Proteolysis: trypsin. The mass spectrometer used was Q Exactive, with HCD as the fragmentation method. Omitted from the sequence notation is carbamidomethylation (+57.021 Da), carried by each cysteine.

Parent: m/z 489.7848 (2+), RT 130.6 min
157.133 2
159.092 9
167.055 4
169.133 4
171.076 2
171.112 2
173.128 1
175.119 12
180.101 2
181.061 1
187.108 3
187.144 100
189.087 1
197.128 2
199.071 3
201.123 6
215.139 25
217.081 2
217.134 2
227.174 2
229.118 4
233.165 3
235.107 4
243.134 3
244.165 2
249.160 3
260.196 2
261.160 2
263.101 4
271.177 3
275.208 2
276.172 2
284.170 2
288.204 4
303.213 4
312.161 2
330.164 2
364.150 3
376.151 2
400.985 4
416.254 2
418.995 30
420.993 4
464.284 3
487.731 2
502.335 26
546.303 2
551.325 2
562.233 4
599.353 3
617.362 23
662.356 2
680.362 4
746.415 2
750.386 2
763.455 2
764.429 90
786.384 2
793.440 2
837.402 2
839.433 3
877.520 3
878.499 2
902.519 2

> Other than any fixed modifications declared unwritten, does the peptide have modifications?
No modifications to list.

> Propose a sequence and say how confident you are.
TLFDTLLR
Match probability: 0.99

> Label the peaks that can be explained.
[(175.119, "y1"), (288.204, "y2"), (502.335, "y4"), (617.362, "y5"), (764.429, "y6"), (877.520, "y7"), (215.139, "b2"), (271.177, "y2-NH3"), (599.353, "y5-H2O"), (746.415, "y6-H2O"), (197.128, "b2-H2O"), (187.144, "a2"), (189.087, "internal DT-CO"), (199.071, "internal DT-H2O"), (217.081, "internal DT"), (227.174, "internal LL"), (233.165, "internal LF-CO"), (235.107, "internal FD-CO"), (261.160, "internal LF"), (263.101, "internal FD"), (330.164, "internal DTL"), (364.150, "internal FDT")]